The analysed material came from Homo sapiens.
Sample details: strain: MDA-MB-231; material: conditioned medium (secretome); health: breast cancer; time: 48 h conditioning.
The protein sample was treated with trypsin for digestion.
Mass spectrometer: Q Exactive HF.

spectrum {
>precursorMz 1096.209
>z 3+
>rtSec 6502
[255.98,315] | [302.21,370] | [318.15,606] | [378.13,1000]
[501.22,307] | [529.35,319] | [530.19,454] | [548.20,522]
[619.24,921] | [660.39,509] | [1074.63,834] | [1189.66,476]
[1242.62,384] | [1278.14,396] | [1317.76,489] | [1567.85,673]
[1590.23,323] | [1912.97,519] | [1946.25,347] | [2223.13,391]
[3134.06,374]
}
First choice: (fo)-AAFDDAIAELDTLSEESYKDSTLIMQLLR (confidence 35%); something else (confidence 65%)
Neutral mass: 3285.605 Da
Fragment assignments: y(4) at 529.35, y(5) +M at 660.39, y(9) at 1074.63, y(10) +D at 1189.66, y(11) +K at 1317.76, y(13) +SY at 1567.85, y(16) +SEE at 1912.97, y(21)++ at 1242.62, y(22)++ +A at 1278.14, b(3) +(fo)-AAF at 318.15, b(5) +DD at 548.20, b(6) +A at 619.24, b(5)-H2O at 530.19, internal-FDD at 378.13